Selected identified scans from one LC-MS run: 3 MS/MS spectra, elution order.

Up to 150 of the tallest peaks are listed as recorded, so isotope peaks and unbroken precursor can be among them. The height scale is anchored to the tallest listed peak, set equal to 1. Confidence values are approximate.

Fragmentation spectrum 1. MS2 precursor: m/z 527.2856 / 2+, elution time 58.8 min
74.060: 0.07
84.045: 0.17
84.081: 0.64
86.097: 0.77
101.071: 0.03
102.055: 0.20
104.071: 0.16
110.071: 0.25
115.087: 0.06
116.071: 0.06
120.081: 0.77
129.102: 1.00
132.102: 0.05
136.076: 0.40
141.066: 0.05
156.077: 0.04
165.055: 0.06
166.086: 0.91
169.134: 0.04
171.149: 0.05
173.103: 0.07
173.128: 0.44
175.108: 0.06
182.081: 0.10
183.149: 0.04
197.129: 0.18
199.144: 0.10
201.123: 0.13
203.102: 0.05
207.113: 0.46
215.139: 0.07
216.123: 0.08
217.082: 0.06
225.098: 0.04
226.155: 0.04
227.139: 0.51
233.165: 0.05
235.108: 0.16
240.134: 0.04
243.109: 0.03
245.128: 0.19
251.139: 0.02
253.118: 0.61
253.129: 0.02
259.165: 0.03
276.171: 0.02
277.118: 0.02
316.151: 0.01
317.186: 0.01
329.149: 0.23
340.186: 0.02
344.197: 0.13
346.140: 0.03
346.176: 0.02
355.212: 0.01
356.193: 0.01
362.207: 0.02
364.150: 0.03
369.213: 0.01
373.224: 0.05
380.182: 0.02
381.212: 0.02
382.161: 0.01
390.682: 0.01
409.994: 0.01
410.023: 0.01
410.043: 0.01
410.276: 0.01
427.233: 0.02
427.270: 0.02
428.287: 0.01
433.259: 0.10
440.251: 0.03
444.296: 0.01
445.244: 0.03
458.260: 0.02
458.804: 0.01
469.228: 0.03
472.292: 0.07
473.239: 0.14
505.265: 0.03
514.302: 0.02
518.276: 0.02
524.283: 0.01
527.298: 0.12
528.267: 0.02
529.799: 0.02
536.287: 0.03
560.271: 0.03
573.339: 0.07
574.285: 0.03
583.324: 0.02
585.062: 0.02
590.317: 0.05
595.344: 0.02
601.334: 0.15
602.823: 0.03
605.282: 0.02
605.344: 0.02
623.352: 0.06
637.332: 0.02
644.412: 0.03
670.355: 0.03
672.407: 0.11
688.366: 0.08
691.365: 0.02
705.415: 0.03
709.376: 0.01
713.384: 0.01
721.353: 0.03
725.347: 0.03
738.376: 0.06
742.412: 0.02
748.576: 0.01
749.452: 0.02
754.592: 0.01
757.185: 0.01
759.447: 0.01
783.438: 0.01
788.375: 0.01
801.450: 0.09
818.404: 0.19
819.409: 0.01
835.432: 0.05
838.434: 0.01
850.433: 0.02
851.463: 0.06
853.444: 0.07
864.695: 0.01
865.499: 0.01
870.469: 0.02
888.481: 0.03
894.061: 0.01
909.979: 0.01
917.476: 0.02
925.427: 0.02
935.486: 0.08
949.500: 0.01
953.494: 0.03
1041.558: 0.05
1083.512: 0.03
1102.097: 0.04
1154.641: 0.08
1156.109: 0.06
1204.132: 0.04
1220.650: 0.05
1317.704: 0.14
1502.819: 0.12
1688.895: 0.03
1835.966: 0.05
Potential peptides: {"SIKPFVESF": "99%"}
Matched peaks:
- y1, 166.086
- y2, 253.118
- y3, 382.161
- y6, 725.347
- y7, 853.444
- b2, 201.123
- b5, 573.339
- b6, 672.407
- b7, 801.450
- b8, 888.481
- y2-H2O, 235.108
- y3-H2O, 364.150
- y7-H2O, 835.432
- y8-NH3, 949.500
- b7-H2O, 783.438
- b8-H2O, 870.469
- a2, 173.128
- a6, 644.412
- precursor-H2O^2+, 518.276
- int VES, 316.151
- int PFV, 344.197
- int KPF, 373.224
- int KPFV, 472.292
- int PFVE, 473.239
- int PFVES, 560.271
- E-H2O immonium, 84.045
- K-NH3 immonium, 84.081
- L/I immonium, 86.097
- E immonium, 102.055
- F immonium, 120.081

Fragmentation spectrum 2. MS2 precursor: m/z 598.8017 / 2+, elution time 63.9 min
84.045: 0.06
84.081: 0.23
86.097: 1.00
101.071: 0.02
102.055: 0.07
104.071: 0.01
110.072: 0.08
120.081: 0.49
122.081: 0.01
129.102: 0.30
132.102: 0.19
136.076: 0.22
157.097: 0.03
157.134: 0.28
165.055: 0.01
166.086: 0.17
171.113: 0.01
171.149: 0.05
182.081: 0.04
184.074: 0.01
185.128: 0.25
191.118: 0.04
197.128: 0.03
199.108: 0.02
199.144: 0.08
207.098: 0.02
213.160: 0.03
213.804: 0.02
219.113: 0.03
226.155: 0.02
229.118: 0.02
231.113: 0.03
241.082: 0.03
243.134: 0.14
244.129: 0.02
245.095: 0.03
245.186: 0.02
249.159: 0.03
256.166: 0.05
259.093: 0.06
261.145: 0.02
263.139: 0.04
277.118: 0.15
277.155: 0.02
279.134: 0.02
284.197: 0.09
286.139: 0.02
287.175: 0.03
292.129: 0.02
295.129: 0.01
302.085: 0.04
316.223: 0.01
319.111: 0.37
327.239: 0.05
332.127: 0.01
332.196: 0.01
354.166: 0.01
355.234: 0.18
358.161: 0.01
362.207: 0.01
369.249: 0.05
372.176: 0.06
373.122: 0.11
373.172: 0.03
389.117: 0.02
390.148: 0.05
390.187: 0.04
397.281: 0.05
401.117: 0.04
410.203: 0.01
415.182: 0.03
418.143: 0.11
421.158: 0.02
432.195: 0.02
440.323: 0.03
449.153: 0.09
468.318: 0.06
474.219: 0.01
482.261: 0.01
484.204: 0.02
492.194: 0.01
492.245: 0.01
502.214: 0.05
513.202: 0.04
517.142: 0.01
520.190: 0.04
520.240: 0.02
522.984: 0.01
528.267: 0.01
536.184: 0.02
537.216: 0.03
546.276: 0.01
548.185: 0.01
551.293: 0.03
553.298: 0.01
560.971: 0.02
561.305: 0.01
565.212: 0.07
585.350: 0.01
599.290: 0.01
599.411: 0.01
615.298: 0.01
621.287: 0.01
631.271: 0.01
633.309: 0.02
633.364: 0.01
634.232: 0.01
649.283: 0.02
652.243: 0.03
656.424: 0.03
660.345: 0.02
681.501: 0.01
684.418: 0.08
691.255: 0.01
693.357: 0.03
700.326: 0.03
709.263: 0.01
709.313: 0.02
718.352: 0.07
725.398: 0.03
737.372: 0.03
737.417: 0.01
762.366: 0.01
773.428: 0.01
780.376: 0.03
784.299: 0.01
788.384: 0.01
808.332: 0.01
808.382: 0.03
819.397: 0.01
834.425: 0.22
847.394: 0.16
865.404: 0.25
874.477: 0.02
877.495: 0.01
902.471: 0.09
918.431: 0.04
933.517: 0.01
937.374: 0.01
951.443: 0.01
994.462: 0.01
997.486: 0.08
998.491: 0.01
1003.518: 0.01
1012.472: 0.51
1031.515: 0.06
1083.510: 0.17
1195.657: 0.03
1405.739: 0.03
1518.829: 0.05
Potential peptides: {"IAFGDRLEEF": "99%"}
Matched peaks:
- y1, 166.086
- y2, 295.129
- y5, 693.357
- y6, 808.382
- y7, 865.404
- y8, 1012.472
- y9, 1083.510
- b2, 185.128
- b3, 332.196
- b6, 660.345
- b7, 773.428
- b8, 902.471
- b9, 1031.515
- y2-H2O, 277.118
- y7-H2O, 847.394
- y8-H2O, 994.462
- a2, 157.134
- a8, 874.477
- a9, 1003.518
- int AF-CO, 191.118
- int AF, 219.113
- int EE-H2O, 241.082
- int LE, 243.134
- int EE, 259.093
- int LEE-H2O, 354.166
- int LEE, 372.176
- E-H2O immonium, 84.045
- L/I immonium, 86.097
- E immonium, 102.055
- F immonium, 120.081

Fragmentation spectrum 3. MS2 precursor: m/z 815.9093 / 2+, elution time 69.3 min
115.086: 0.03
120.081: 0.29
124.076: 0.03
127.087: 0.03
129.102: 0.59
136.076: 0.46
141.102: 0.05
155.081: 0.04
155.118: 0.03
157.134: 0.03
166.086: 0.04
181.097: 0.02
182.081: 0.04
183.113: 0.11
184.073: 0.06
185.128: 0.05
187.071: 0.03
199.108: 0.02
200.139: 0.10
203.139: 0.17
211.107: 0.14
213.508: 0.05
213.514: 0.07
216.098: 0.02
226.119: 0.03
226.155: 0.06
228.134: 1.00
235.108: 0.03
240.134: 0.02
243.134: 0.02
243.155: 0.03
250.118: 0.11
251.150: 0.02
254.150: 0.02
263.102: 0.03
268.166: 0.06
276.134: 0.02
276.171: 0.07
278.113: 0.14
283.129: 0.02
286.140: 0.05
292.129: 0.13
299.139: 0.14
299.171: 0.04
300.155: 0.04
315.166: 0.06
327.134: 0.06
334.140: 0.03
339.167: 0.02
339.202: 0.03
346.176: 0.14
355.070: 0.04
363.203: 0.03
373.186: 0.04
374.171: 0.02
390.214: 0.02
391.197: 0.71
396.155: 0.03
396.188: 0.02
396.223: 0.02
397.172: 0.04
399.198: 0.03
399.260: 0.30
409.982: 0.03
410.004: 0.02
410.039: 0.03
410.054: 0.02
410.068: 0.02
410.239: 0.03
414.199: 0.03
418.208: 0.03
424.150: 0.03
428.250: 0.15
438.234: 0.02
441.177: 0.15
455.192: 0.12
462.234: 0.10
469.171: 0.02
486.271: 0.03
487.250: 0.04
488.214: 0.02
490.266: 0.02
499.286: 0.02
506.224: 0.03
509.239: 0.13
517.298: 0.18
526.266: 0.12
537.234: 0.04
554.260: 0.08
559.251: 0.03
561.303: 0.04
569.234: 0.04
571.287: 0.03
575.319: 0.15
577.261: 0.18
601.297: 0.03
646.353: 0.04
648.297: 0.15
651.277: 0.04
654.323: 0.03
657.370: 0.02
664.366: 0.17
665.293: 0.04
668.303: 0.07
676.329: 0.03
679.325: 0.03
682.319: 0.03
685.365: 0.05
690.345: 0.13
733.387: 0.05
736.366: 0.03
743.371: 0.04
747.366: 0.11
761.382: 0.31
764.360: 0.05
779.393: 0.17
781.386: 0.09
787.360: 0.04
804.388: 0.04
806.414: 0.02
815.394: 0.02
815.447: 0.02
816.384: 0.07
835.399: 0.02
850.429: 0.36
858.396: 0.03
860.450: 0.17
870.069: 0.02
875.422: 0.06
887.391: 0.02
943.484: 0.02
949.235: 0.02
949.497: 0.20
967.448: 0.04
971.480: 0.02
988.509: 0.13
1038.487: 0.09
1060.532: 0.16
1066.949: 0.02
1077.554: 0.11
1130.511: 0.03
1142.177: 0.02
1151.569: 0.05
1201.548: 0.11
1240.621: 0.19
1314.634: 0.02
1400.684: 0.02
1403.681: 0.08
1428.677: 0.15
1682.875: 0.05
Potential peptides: {"INYYQVADFKDALA": "99%"}
Matched peaks:
- y2, 203.139
- y5, 517.298
- y6, 664.366
- y7, 779.393
- y8, 850.429
- y9, 949.497
- y10, 1077.554
- y11, 1240.621
- y12, 1403.681
- b2, 228.134
- b3, 391.197
- b4, 554.260
- b5, 682.319
- b6, 781.386
- b8, 967.448
- b11^2+, 679.325
- b12, 1428.677
- y2-H2O, 185.128
- y5-H2O, 499.286
- y6-H2O, 646.353
- y7-H2O, 761.382
- y10-NH3, 1060.532
- b2-NH3, 211.107
- b3-H2O, 373.186
- b3-NH3, 374.171
- b4-NH3, 537.234
- b5-NH3, 665.293
- b6-NH3, 764.360
- b7-NH3, 835.399
- a2, 200.139
- a3, 363.203
- a4, 526.266
- a5, 654.323
- a12, 1400.684
- int AD, 187.071
- int DF-CO, 235.108
- int NY-CO, 250.118
- int DF, 263.102
- int FK, 276.171
- int NY, 278.113
- int VAD, 286.140
- int YQ, 292.129
- int YY-CO, 299.139
- int QVA, 299.171
- int DAL, 300.155
- int KDA, 315.166
- int YY, 327.134
- int ADF, 334.140
- int QVAD, 414.199
- int KDAL, 428.250
- int NYY, 441.177
- int YYQ, 455.192
- int YQVA, 462.234
- int DFKD, 506.224
- int NYYQ, 569.234
- F immonium, 120.081
- Y immonium, 136.076

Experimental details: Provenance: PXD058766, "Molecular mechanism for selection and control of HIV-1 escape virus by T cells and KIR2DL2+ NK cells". Species in the dataset: Homo sapiens and Human immunodeficiency virus 1. Sample conditions: strain: CD4.221-C*12:02; material: B lymphoblastoid cells; treatment: HIV-1 NL4-3 PolV472A infection; genotype: virus Pol V472A mutant; time: 3 days post infection; extract: HLA class I peptides (W6/32 immunoprecipitation); fraction: even fraction pool. Digestion enzyme: none used. Measured on Q Exactive HF.